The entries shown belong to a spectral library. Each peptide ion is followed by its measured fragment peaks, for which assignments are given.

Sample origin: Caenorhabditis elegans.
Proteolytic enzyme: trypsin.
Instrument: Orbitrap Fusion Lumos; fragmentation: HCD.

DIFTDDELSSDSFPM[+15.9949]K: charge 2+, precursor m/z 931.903
120.081; I=223 [imm. F]
147.113; I=36 [y1]
169.134; I=54
176.108; I=66
178.248; I=61
181.098; I=29
197.128; I=40
201.124; I=561 [a2]
217.082; I=50 [internal-TD]
218.151; I=47
221.129; I=103 [internal-FT-CO]
229.119; I=351 [b2]
230.151; I=45 [y2-CH4SO]
231.062; I=27 [internal-DD]
231.116; I=42
245.077; I=67 [internal-DE]
245.098; I=119 [internal-PM[+15.9949]]
249.125; I=117 [internal-FT]
263.109; I=34
273.075; I=31
294.149; I=82 [y2]
327.204; I=373 [y3-CH4SO]
331.165; I=31
332.112; I=63
346.141; I=61
358.162; I=39 [internal-DEL]
360.105; I=60 [internal-DDE]
364.153; I=66
373.192; I=66 [y3-H2O]
376.187; I=90 [b3]
391.203; I=999 [y3]
402.116; I=76
445.188; I=28
461.156; I=77
473.189; I=40 [internal-DDEL]
474.273; I=75 [y4-CH4SO]
477.234; I=62 [b4]
479.178; I=114 [internal-FTDD]
498.271; I=53
501.183; I=47
538.269; I=83 [y4]
556.238; I=35
561.305; I=113 [y5-CH4SO]
572.217; I=53
574.243; I=51 [b5-H2O]
581.291; I=37
583.784; I=30
590.205; I=37
608.220; I=46
625.300; I=133 [y5]
629.253; I=26
661.280; I=25
671.252; I=30
676.328; I=35 [y6-CH4SO]
689.279; I=26 [b6-H2O]
703.289; I=34
707.286; I=39 [b6]
721.306; I=36
740.331; I=53 [y6]
753.378; I=34
763.360; I=108 [y7-CH4SO]
808.337; I=29 [a7]
812.380; I=34
818.320; I=66 [b7-H2O]
827.357; I=122 [y7]
833.380; I=27
834.389; I=48
836.337; I=64 [b7]
850.393; I=244 [y8-CH4SO]
851.408; I=49
882.924; I=510
899.383; I=27
899.892; I=68
914.389; I=372 [y8]
953.450; I=39
963.475; I=143 [y9-CH4SO]
992.402; I=26
1027.471; I=187 [y9]
1042.443; I=31
1068.486; I=45
1079.406; I=29
1092.517; I=74 [y10-CH4SO]
1138.510; I=31 [y10-H2O]
1156.518; I=81 [y10]
1184.545; I=26
1196.534; I=59
1207.538; I=103 [y11-CH4SO]
1208.527; I=47
1225.559; I=36
1267.573; I=100
1271.537; I=100 [y11]
1322.567; I=144 [y12-CH4SO]
1368.535; I=35 [y12-H2O]
1386.565; I=131 [y12]
1423.623; I=220 [y13-CH4SO]
1424.599; I=59
1487.615; I=112 [y13]
1488.597; I=53
1570.677; I=70
1667.772; I=182
Match confidence: 99%

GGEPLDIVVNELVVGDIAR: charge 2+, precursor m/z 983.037
116.746; I=42
136.547; I=46
159.093; I=78
175.120; I=111 [y1]
178.241; I=157
183.150; I=158 [internal-PL-CO]
211.145; I=185 [internal-PL]
217.135; I=82
227.104; I=79 [internal-EP]
230.514; I=61
241.120; I=133
241.146; I=81
245.129; I=155
246.157; I=59 [y2]
311.339; I=63
326.173; I=827 [internal-PLD]
330.113; I=75
341.149; I=69 [b4]
357.178; I=108 [internal-NEL]
359.242; I=332 [y3]
411.265; I=135
439.258; I=219 [internal-PLDI]
454.232; I=64 [b5]
523.267; I=102
531.294; I=293 [y5]
538.323; I=213 [internal-PLDIV]
551.252; I=144 [b6-H2O]
569.257; I=109 [b6]
623.323; I=89
630.360; I=398 [y6]
644.278; I=79
664.314; I=92
682.341; I=134 [b7]
723.376; I=160
729.421; I=226 [y7]
781.415; I=88 [b8]
842.514; I=302 [y8]
850.371; I=83
880.489; I=78 [b9]
895.427; I=143
966.470; I=262
971.557; I=138 [y9]
972.559; I=142 [y9 iso1]
1079.460; I=74
1085.601; I=761 [y10]
1166.575; I=85
1184.666; I=991 [y11]
1283.737; I=999 [y12]
1396.814; I=202 [y13]
1397.819; I=237 [y13 iso1]
1511.839; I=223 [y14]
1512.853; I=402 [y14 iso1]
Match confidence: 99%

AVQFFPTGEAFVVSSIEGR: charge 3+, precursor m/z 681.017
120.073; I=46
120.081; I=353 [imm. F]
120.725; I=27
122.234; I=26
129.103; I=45
136.076; I=45
143.118; I=104 [a2]
159.092; I=59
165.709; I=32
171.114; I=100 [b2]
171.150; I=38
175.119; I=55 [y1]
178.246; I=99
193.637; I=34
199.107; I=45 [internal-PT]
201.122; I=37 [internal-SI]
217.083; I=126
219.149; I=58 [internal-FV-CO]
228.134; I=41 [internal-VQ]
232.141; I=183 [y2]
234.147; I=79
240.135; I=46
242.150; I=59
247.143; I=50 [internal-FV]
258.111; I=38 [internal-GEA]
258.146; I=67
276.135; I=63 [internal-QF]
286.141; I=191
299.173; I=290 [b3]
305.425; I=40
312.157; I=47 [internal-SIE-H2O]
330.168; I=73 [internal-SIE]
361.184; I=95 [y3]
371.126; I=40
371.233; I=63
379.713; I=49
385.174; I=154 [internal-PTGE]
399.226; I=82
401.221; I=55
405.175; I=44 [internal-GEAF]
415.177; I=48
418.248; I=56 [a4]
420.227; I=152
423.206; I=47 [internal-QFF]
443.252; I=50
446.242; I=127 [b4]
456.212; I=122 [internal-PTGEA]
458.227; I=55
474.270; I=133 [y4]
484.203; I=59
504.250; I=52
549.273; I=75
561.208; I=61
561.303; I=302 [y5]
565.320; I=52
575.290; I=56
593.310; I=124 [b5]
597.290; I=110
603.284; I=193 [internal-PTGEAF]
604.276; I=59
615.304; I=117
620.307; I=113
639.834; I=50
648.333; I=883 [y6]
674.344; I=46
683.369; I=51
702.353; I=76
710.370; I=50
724.869; I=53 [y14 2+]
725.376; I=76 [y14 2+ iso1]
728.389; I=98
735.334; I=195
747.403; I=999 [y7]
807.381; I=61
846.471; I=389 [y8]
847.461; I=99
849.431; I=57
856.449; I=86
864.377; I=110
878.414; I=122
951.409; I=239
977.488; I=136
993.540; I=235 [y9]
1025.466; I=73
1038.443; I=273
1048.521; I=161 [b10]
1064.577; I=140 [y10]
1185.513; I=235
1186.501; I=80
1195.588; I=110 [b11]
1196.574; I=63
1250.624; I=110
1296.521; I=51
1301.435; I=49
1448.786; I=45
1449.732; I=56
1918.550; I=43
Match confidence: 99%